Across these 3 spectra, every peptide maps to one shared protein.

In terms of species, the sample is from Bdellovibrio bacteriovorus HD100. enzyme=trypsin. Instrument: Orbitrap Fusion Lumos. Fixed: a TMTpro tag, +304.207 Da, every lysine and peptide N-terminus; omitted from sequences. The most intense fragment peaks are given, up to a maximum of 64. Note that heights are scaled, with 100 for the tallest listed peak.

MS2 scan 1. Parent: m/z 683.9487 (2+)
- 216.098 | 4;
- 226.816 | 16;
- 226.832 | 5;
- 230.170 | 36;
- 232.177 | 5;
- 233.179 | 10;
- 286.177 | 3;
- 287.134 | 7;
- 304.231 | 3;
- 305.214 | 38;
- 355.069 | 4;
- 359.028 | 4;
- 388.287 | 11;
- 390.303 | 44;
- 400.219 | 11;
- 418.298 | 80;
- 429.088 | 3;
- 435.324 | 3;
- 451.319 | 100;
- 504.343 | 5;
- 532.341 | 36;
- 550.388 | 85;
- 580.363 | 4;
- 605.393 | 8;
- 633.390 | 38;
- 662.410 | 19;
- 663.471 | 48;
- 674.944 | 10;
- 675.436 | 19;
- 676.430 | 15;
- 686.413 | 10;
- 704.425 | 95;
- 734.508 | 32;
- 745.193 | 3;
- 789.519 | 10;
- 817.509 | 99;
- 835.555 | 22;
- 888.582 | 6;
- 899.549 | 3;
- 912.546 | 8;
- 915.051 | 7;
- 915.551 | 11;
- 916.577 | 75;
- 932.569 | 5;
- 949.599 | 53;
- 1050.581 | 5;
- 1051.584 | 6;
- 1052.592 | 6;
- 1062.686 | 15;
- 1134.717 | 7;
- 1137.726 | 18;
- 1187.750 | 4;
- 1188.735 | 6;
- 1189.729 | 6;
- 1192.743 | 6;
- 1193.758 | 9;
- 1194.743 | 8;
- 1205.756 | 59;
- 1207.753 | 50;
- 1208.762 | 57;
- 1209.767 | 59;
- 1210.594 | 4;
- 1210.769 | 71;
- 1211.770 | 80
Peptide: INTAIVK
Probability: 0.99
Labelled peaks: 451.319: y_1 +K | 550.388: y_2 +V | 663.471: y_3 +I | 734.508: y_4 +A | 835.555: y_5 +T | 949.599: y_6 +N | 418.298: b_1 +I | 532.341: b_2 +N | 633.390: b_3 +T | 704.425: b_4 +A | 817.509: b_5 +I | 916.577: b_6 +V | 932.569: y_6-NH3 | 686.413: b_4-H2O | 899.549: b_6-NH3 | 390.303: a_1 | 504.343: a_2 | 605.393: a_3 | 676.430: a_4 | 789.519: a_5 | 888.582: a_6 | 674.944: prec-H2O++ | 675.436: prec-NH3++ | 216.098: internal NT | 286.177: internal TAI | 287.134: internal NTA | 400.219: internal NTAI | 305.214: intact tag

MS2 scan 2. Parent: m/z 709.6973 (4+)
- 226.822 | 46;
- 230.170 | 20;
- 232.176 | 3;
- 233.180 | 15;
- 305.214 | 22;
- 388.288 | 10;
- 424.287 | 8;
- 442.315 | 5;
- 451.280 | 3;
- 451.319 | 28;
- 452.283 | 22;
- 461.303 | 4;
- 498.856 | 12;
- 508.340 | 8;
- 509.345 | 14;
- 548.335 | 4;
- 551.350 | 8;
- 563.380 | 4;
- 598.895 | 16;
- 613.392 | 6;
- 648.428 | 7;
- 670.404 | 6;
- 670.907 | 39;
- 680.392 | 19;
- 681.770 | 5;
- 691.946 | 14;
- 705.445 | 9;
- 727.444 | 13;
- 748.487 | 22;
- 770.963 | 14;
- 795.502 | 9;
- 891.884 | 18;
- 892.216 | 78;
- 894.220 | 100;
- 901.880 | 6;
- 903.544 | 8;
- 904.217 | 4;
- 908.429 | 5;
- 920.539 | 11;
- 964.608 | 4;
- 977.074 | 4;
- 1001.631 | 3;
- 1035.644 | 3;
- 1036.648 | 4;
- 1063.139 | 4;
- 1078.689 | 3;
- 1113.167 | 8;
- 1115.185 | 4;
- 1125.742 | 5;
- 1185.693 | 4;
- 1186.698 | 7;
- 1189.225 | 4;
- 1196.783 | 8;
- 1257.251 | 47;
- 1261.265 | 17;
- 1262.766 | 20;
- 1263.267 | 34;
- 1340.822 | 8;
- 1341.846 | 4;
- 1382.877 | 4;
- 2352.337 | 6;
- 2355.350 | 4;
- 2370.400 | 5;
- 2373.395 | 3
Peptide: FVEIKDLSVAELKK
Probability: 0.99
Labelled peaks: 451.319: y_1 +K | 442.315: y_2++ +K | 498.856: y_3++ +L | 1125.742: y_4 +E | 563.380: y_4++ | 1196.783: y_5 +A | 598.895: y_5++ | 648.428: y_6++ +V | 1382.877: y_7 +S | 691.946: y_7++ | 748.487: y_8++ +L | 681.770: y_10+++ +KD | 1078.689: y_11++ +I | 795.502: y_13+++ +VE | 452.283: b_1 +F | 551.350: b_2 +V | 680.392: b_3 +E | 613.392: b_5++ +IK | 670.907: b_6++ +D | 727.444: b_7++ +L | 770.963: b_8++ +S | 920.539: b_11++ +VAE | 977.074: b_12++ +L | 424.287: a_1 | 705.445: prec-NH3++++ | 305.214: intact tag

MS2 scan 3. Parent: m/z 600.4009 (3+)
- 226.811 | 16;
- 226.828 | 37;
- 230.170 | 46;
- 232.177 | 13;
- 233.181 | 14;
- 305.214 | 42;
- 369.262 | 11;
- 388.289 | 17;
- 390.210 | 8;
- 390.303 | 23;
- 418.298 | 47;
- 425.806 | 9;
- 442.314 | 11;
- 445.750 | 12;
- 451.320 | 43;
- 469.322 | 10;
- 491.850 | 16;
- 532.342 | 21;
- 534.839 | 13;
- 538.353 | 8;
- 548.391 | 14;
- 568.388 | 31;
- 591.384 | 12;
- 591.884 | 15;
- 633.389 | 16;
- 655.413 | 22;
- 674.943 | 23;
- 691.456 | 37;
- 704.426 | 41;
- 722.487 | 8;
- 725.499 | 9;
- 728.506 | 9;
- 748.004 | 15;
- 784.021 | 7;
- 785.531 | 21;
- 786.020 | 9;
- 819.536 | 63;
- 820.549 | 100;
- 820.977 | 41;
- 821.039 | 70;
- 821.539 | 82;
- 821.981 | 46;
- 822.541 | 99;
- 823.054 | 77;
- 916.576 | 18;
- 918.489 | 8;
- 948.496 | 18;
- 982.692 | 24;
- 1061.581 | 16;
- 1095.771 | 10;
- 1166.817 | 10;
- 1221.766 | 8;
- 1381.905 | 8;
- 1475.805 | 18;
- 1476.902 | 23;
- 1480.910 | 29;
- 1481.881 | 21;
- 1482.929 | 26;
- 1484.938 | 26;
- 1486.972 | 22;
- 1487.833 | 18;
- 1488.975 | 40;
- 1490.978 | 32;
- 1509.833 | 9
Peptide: INTAIVKK
Probability: 0.99
Labelled peaks: 451.320: y_1 +K | 442.314: y_2++ +K | 982.692: y_3 +V | 491.850: y_3++ | 1095.771: y_4 +I | 548.391: y_4++ | 1166.817: y_5 +A | 1381.905: y_7 +NT | 691.456: y_7++ | 418.298: b_1 +I | 532.342: b_2 +N | 633.389: b_3 +T | 704.426: b_4 +A | 916.576: b_6 +IV | 674.943: b_7++ +K | 390.303: a_1 | 305.214: intact tag

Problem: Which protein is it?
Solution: Large ribosomal subunit protein uL29 (rpmC, Q6MJ22).

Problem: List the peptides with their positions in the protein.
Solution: FVEIKDLSVAELKK (3-16), INTAIVK (53-59), INTAIVKK (53-60).

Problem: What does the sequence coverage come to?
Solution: Coverage: 22 of 63 residues, 35%.